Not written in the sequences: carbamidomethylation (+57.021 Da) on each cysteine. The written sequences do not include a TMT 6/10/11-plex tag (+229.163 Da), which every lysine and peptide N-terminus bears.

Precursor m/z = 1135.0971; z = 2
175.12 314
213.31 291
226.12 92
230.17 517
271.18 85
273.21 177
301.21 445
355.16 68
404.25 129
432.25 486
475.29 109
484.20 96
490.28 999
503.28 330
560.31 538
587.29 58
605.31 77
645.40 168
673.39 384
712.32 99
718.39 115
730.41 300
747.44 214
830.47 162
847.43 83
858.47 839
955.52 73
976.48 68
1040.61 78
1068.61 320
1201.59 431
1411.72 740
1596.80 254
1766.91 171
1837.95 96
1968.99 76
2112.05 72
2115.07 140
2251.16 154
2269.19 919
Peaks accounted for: 175.12 is y(1) +R | 490.28 is y(4) +AMI | 605.31 is y(5) +D | 718.39 is y(6) +L | 847.43 is y(7) +E | 976.48 is y(8) +E | 1201.59 is y(10) +PQ | 1411.72 is y(12) +PL | 1596.80 is y(14) +GQ | 1766.91 is y(16) +GL | 1837.95 is y(17) +A | 1968.99 is y(18) +M | 301.21 is b(1) +A | 432.25 is b(2) +M | 503.28 is b(3) +A | 560.31 is b(4) +G | 673.39 is b(5) +L | 730.41 is b(6) +G | 858.47 is b(7) +Q | 955.52 is b(8) +P | 1068.61 is b(9) +L | 271.18 is y(2)-NH3 | 273.21 is a(1) | 404.25 is a(2) | 475.29 is a(3) | 645.40 is a(5) | 830.47 is a(7) | 1040.61 is a(9) | 2269.19 is precursor | 226.12 is QP internal | 355.16 is PQE internal | 484.20 is PQEE internal | 712.32 is PQEELD internal | 230.17 is cleaved tag
Interpretation: AMAGLGQPLPQEELDAMIR (near certain)
PTMs: only the fixed ones; Molecular formula: C95[13C]4H166N25[15N]O30S2; Theoretical neutral mass: 2268.1809 Da; Precursor error: -0.6 ppm; Share of listed intensity explained: 91%; Protein: Calmodulin-like protein 5 (CALML5, Q9NZT1); Position in protein: 106-124; Organism: Homo sapiens; Precursor neutral mass: 2268.180 Da

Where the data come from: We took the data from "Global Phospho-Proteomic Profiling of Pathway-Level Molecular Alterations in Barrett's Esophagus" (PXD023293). Species: Homo sapiens. Sample details: material: esophageal biopsy; multiplexed: Barrett's esophagus, paired adjacent normal and non-Barrett's control biopsies. The proteins underwent trypsin digestion. MS/MS acquired on Q Exactive HF-X. These are deconvoluted peaks, so an ion of higher charge, the precursor included, can appear at its 1+ m/z.